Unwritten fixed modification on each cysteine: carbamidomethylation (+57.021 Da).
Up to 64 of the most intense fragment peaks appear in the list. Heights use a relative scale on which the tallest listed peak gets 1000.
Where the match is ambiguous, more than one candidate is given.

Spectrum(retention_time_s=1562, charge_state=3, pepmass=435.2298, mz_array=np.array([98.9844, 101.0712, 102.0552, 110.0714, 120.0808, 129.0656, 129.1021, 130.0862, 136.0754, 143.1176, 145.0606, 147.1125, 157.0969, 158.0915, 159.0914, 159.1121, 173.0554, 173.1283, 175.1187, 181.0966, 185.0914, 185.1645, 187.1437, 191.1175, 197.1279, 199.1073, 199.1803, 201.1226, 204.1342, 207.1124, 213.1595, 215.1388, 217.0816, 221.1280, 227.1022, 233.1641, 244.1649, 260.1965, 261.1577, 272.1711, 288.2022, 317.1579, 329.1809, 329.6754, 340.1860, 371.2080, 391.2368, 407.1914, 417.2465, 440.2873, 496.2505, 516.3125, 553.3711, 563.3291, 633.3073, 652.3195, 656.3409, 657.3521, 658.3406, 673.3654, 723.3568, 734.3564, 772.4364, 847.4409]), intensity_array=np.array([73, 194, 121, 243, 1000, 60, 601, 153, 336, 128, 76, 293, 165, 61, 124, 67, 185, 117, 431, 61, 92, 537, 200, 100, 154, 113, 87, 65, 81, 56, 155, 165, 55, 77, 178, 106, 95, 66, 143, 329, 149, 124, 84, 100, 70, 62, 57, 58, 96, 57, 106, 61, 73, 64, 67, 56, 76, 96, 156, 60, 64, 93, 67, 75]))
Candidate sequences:
1. NWRLTDTEIR, probability 0.90
Calculated mass: 1302.6680 Da
Matched intensity: 14%
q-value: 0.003
Source protein: NLR family CARD domain-containing protein 4 (NLRC4, Q9NPP4)
Protein positions: 916-925
Organism: Homo sapiens
Neutral mass: 1302.668 Da
Residues the ladder does not order: N1-R3, D6-T7
Interpreted peaks:
| m/z | ion |
|---|---|
| 102.06 | immonium E |
| 158.09 | y1-NH3 |
| 159.09 | immonium W |
| 175.12 | y1 |
| 288.20 | y2 |
| 317.16 | y5²⁺ |
| 417.25 | y3 |
| 633.31 | y5 |
| 734.36 | y6 |
| 847.44 | y7 |

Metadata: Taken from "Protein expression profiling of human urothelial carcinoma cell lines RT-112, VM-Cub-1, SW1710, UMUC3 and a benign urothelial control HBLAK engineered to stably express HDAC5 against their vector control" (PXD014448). The sample under study is from Homo sapiens. The sample: strain: UM-UC-3; material: cultured cells; genotype: empty vector control; health: urothelial carcinoma; medium: DMEM GlutaMAX with 10% fetal calf serum. Digestion protease: trypsin. The mass spectrometer used was Q Exactive, with HCD as the fragmentation method.